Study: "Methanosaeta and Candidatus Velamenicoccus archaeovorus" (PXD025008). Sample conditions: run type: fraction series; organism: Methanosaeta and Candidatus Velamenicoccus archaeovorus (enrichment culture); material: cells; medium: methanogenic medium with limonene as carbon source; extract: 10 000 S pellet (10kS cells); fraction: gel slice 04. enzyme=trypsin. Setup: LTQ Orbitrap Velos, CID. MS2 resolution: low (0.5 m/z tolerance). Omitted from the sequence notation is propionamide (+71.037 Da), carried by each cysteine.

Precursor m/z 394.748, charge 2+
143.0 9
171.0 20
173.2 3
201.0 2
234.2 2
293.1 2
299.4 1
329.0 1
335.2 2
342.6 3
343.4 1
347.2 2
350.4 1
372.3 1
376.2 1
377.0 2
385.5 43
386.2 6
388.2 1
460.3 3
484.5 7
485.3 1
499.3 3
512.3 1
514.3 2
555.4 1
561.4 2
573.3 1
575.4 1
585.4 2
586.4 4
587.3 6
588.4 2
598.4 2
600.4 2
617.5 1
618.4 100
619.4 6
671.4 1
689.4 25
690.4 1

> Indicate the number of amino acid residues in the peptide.
Its length is 8 residues.

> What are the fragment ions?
{"y3 +LSK": 347.2, "y4 +L": 460.3, "y6 +GT": 618.4, "y7 +A": 689.4, "b2 +VA": 171.0, "y6-H2O": 600.4, "a2": 143.0, "prec-H2O(2+)": 385.5, "y6 M+1": 619.4, "y7 M+1": 690.4}

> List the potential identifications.
VAGTLLSK (high, 99%)

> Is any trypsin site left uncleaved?
None.

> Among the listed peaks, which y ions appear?
y3, y4, y6 and y7.

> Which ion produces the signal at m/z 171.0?
The peak at m/z 171.0 belongs to b2, i.e. the first 2 residues (VA), charge 1+.